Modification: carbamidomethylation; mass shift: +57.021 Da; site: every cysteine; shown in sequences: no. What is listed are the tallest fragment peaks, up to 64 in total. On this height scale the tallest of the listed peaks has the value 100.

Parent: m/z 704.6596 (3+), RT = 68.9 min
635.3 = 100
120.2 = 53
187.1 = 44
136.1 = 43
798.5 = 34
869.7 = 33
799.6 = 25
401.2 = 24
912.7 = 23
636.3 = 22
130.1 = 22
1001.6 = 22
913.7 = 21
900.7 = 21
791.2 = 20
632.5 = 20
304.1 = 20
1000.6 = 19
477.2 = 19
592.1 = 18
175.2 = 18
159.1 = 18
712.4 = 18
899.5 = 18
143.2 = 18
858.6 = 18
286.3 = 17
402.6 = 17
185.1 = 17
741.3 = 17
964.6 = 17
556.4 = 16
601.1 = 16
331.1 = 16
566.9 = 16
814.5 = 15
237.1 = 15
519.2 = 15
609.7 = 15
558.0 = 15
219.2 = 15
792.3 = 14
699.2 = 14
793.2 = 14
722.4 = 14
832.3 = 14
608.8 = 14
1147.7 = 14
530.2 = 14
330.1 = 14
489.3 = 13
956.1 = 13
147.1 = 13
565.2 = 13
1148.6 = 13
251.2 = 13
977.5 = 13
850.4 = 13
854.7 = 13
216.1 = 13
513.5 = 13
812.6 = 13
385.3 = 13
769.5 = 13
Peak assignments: 120.2: immonium F; 130.1: y1-NH3; 136.1: immonium Y; 147.1: y1; 159.1: a2; 187.1: b2; 286.3: b3; 401.2: b4; 477.2: y4; 635.3: y6; 636.3: y6 isotope; 722.4: b7; 798.5: y7; 899.5: y8; 1000.6: y9; 1147.7: y10
Likeliest peptide: ADVDYGTATAFTTYGTCGIK (99%)
Modified residues: only the fixed ones | Elemental formula: C92H138N22O33S | Precursor error: +2.5 ppm | Intensity explained: 38% | Precursor neutral mass: 2110.957 Da | Residues the ladder does not order: A1-D2, Y5-T7, A8-A10, G15-T16, C17-I19

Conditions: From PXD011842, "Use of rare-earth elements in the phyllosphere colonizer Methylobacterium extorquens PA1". Organism: Methylorubrum extorquens PA1. Experimental condition: strain: PA1; material: bacterial cells. Digestion of the proteins employed trypsin. Acquisition: HCD on Orbitrap Fusion. The fragment scans are low resolution (about ±0.5 m/z).